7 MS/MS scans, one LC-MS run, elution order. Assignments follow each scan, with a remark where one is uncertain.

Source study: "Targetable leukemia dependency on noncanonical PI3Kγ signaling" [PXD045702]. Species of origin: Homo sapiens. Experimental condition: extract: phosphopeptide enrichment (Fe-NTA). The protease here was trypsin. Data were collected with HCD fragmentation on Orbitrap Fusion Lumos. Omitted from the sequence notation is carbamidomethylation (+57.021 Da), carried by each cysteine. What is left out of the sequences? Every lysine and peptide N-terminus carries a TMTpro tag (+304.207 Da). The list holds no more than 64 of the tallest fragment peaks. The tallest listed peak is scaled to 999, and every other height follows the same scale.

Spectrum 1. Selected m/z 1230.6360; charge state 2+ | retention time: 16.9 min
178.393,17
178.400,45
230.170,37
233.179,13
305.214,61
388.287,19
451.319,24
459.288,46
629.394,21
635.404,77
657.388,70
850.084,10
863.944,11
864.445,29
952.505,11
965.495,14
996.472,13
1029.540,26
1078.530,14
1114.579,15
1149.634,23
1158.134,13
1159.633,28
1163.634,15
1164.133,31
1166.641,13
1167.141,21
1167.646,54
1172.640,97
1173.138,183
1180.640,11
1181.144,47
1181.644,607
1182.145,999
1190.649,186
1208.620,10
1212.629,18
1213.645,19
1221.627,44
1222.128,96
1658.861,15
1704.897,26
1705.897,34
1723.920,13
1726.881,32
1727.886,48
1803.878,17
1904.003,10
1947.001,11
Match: PGPTPS(ph)GTNVGSSGRSPSK with an M+2 precursor
Certainty: about even, 55%
Runners-up: PGPTPSGT(ph)NVGSSGRSPSK with an M+2 precursor [less likely, 15%]; other [less likely, 30%]
The doubt is over which residue is modified.
Ions assigned (first sequence):
451.32,y(1)
635.40,y(3)
1166.64,y(9)
459.29,b(2)
657.39,b(4)
629.39,a(4)
1180.64,p-H3PO4^2
305.21,whole tag
1167.65,y(9) isotope
1181.14,p-H3PO4^2 isotope
1181.64,p-H3PO4^2 2nd isotope
1182.15,p-H3PO4^2 3rd isotope

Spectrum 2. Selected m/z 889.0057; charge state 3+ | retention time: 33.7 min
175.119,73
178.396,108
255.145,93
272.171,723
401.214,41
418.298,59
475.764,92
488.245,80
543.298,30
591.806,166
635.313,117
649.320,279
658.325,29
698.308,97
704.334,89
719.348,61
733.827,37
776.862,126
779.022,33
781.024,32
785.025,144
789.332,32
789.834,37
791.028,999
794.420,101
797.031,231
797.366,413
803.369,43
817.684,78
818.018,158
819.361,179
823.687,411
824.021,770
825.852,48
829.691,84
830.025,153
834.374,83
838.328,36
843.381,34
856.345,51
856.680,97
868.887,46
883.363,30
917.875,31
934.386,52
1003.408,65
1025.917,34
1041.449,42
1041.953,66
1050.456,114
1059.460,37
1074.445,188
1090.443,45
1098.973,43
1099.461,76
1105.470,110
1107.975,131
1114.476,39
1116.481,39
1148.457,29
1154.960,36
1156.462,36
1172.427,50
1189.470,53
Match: LSSSDRYS(ph)DAS(ph)DDS(ph)FSEPR
Certainty: almost certain, 98%
Species: Homo sapiens
Ions assigned:
175.12,y(1)
272.17,y(2)
401.21,y(3)
488.25,y(4)
635.31,y(5)
418.30,b(1)
794.42,b(5)
475.76,b(6)^2
698.31,b(9)^2
733.83,b(10)^2
255.15,y(2)-NH3
704.33,y(6)-H3PO4
819.36,y(7)-H3PO4
934.39,y(8)-H3PO4
1172.43,y(10)-H3PO4
591.81,b(8)-H3PO4^2
649.32,b(9)-H3PO4^2
825.85,b(12)-H3PO4^2
883.36,b(13)-H3PO4^2
856.35,p-H3PO4^3
856.68,p-H3PO4^3 isotope

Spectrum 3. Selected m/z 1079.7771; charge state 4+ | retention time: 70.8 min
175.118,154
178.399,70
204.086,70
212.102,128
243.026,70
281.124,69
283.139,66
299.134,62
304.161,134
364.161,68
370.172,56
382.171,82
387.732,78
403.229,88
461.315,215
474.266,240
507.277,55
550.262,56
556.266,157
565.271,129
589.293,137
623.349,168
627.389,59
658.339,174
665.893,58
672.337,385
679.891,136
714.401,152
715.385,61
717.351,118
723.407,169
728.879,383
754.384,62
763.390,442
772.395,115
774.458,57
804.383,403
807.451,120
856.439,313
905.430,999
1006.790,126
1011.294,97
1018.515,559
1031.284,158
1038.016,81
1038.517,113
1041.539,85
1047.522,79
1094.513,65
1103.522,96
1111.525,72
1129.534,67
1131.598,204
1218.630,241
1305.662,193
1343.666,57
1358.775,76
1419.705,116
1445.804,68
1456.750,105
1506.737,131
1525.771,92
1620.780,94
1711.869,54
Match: RPS(ph)FSSTPVISPAPNSTPANSNTNSNSSLITSQDAVER with an M+1 precursor
Certainty: more likely than not, 75%
Runners-up: RPSFSST(ph)PVISPAPNSTPANSNTNSNSSLITSQDAVER with an M+1 precursor [less likely, 5%]; other [less likely, 20%]
The doubt is over which residue is modified.
Species: Homo sapiens
Ions assigned (first sequence):
175.12,y(1)
304.16,y(2)
403.23,y(3)
474.27,y(4)
589.29,y(5)
717.35,y(6)
804.38,y(7)
905.43,y(8)
1018.52,y(9)
1131.60,y(10)
1218.63,y(11)
1305.66,y(12)
1419.71,y(13)
1506.74,y(14)
1620.78,y(15)
461.32,b(1)
1343.67,b(9)
672.34,b(9)^2
1456.75,b(10)
728.88,b(10)^2
772.40,b(11)^2
1711.87,b(13)
856.44,b(13)^2
1094.51,y(21)-NH3^2
627.39,b(3)-H3PO4
774.46,b(4)-H3PO4
387.73,b(4)-H3PO4^2
1129.53,b(7)-H2O
565.27,b(7)-H2O^2
623.35,b(9)-H3PO4^2
1358.78,b(10)-H3PO4
679.89,b(10)-H3PO4^2
1445.80,b(11)-H3PO4
1525.77,b(11)-H2O
723.41,b(11)-H3PO4^2
763.39,b(11)-H2O^2
807.45,b(13)-H3PO4^2
1047.52,b(17)-NH3^2
212.10,internal PN
281.12,internal PNS-H2O
283.14,internal APN
299.13,internal PNS
370.17,internal APNS

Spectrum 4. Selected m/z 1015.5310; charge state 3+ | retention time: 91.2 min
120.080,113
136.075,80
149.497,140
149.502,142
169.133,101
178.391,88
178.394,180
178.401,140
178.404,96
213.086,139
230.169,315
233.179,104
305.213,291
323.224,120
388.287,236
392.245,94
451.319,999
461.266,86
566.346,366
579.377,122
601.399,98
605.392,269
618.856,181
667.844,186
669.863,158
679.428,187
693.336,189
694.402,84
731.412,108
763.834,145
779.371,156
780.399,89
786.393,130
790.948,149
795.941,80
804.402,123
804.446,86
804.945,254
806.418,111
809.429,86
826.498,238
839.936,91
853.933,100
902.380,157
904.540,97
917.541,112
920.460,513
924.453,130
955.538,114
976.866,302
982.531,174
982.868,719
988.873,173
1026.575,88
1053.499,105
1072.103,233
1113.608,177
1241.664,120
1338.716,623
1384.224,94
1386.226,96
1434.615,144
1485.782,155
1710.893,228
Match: SS(ph)LDDKPQFPGASAEFIDK
Certainty: highly likely, 90%
Runners-up: S(ph)SLDDKPQFPGASAEFIDK [less likely, 5%]
The doubt is over which residue is modified.
Species: Homo sapiens; Termini: one end was not made by the enzyme
Ions assigned (first sequence):
451.32,y(1)
566.35,y(2)
679.43,y(3)
826.50,y(4)
955.54,y(5)
1026.58,y(6)
1113.61,y(7)
1241.66,y(9)
1338.72,y(10)
669.86,y(10)^2
1485.78,y(11)
1710.89,y(13)
1072.10,y(14)^2
392.25,b(1)
902.38,b(5)
667.84,b(6)^2
780.40,b(8)^2
853.93,b(9)^2
461.27,b(2)-H3PO4
804.40,b(5)-H3PO4
618.86,b(6)-H3PO4^2
731.41,b(8)-H3PO4^2
804.95,b(9)-H3PO4^2
982.87,p-H3PO4^3
120.08,immonium F
305.21,whole tag

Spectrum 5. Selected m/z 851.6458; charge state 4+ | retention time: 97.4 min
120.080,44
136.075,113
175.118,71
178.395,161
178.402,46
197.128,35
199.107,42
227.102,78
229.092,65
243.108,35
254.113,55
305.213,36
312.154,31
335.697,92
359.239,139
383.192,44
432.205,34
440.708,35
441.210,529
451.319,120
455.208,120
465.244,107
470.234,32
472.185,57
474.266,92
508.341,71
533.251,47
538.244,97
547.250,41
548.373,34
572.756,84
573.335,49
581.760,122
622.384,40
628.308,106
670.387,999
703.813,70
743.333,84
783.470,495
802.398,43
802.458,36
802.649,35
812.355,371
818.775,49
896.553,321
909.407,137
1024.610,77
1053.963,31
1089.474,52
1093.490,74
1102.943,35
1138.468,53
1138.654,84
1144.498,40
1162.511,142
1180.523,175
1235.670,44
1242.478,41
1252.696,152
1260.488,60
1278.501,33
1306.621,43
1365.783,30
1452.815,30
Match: CYDS(ph)PPSSPEMNNSSINNQLLPVDAIR with an M+1 precursor
Certainty: more likely than not, 70%
Runners-up: CYDS(ph)PPSSPEMN(deam)NSSINNQLLPVDAIR [less likely, 15%]; CYDS(ph)PPSSPEMNN(deam)SSINNQLLPVDAIR [less likely, 10%]
A deamidated peptide is hard to tell from a heavier isotope of the unmodified one.
Species: Homo sapiens
Ions assigned (first sequence):
175.12,y(1)
359.24,y(3)
474.27,y(4)
573.34,y(5)
670.39,y(6)
335.70,y(6)^2
783.47,y(7)
896.55,y(8)
1024.61,y(9)
1138.65,y(10)
1252.70,y(11)
1365.78,y(12)
1452.82,y(13)
465.24,b(1)
628.31,b(2)
743.33,b(3)
1278.50,b(8)
1235.67,y(11)-NH3
812.36,b(4)-H3PO4
909.41,b(5)-H3PO4
1093.49,b(7)-H3PO4
1180.52,b(8)-H3PO4
1260.49,b(8)-H2O
197.13,internal PV
199.11,internal PE-CO
227.10,internal PE
229.09,internal NN
243.11,internal NQ
312.15,internal PVD
383.19,internal PVDA
470.23,internal INNQ
472.19,internal PEMN
136.08,immonium Y
305.21,whole tag

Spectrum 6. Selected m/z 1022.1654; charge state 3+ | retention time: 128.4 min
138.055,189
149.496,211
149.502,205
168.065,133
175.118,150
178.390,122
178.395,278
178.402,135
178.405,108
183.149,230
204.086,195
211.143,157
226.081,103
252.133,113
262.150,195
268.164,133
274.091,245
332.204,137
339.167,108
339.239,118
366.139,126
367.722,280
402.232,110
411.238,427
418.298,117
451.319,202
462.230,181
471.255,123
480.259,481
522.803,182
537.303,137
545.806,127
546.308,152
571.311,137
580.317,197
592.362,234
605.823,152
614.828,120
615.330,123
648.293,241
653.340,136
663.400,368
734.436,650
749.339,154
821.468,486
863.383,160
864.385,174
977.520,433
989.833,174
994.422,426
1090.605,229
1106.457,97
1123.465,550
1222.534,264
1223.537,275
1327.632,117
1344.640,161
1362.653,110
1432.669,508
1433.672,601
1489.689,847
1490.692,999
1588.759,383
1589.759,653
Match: SSLAASS(ph)SLSSIVGPLVEMNTGEAESR with an M+1 precursor
Certainty: about even, 60%
Runners-up: SSLAASSS(ph)LSSIVGPLVEMNTGEAESR with an M+1 precursor [less likely, 35%]
The doubt is over which residue is modified.
Species: Homo sapiens
Ions assigned (first sequence):
175.12,y(1)
262.15,y(2)
462.23,y(4)
648.29,y(6)
749.34,y(7)
863.38,y(8)
994.42,y(9)
1123.47,y(10)
1222.53,y(11)
1432.67,y(13)
1489.69,y(14)
1588.76,y(15)
592.36,b(3)
663.40,b(4)
734.44,b(5)
821.47,b(6)
1362.65,b(11)
977.52,b(8)-H3PO4
1090.61,b(9)-H3PO4
1344.64,b(11)-H2O
183.15,internal PL-CO
211.14,internal PL
268.16,internal GPL
864.39,y(8) isotope
1223.54,y(11) isotope
1433.67,y(13) isotope
1490.69,y(14) isotope
1589.76,y(15) isotope

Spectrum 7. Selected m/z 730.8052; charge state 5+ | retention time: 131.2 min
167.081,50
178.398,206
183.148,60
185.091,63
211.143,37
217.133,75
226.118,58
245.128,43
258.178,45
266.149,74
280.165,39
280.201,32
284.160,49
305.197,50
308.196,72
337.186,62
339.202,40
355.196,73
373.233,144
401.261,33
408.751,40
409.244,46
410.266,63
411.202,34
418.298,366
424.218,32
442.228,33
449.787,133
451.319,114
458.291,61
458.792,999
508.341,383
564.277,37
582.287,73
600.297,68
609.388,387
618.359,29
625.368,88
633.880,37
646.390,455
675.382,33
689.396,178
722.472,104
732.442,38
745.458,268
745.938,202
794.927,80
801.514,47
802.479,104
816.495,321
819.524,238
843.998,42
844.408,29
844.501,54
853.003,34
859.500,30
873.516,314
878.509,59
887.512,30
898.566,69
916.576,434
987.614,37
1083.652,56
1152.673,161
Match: LPMVAGPLS(ph)PQLLTSPFPSVASSAPPLTGK with an M+1 precursor
Certainty: highly likely, 90%
Species: Homo sapiens
Ions assigned:
451.32,y(1)
508.34,y(2)
609.39,y(3)
305.20,y(3)^2
722.47,y(4)
819.52,y(5)
410.27,y(5)^2
916.58,y(6)
458.79,y(6)^2
987.61,y(7)
418.30,b(1)
646.39,b(3)
745.46,b(4)
816.50,b(5)
873.52,b(6)
1083.65,b(8)
801.51,y(5)-H2O
401.26,y(5)-H2O^2
898.57,y(6)-H2O
449.79,y(6)-H2O^2
1152.67,b(9)-H3PO4
167.08,internal SP-H2O
183.15,internal PL-CO
185.09,internal SP
211.14,internal PL
217.13,internal PF-CO
226.12,internal PQ
245.13,internal PF
266.15,internal APP
284.16,internal PSV
308.20,internal PPL
339.20,internal PQL
355.20,internal PSVA
409.24,internal PPLT
442.23,internal PSVAS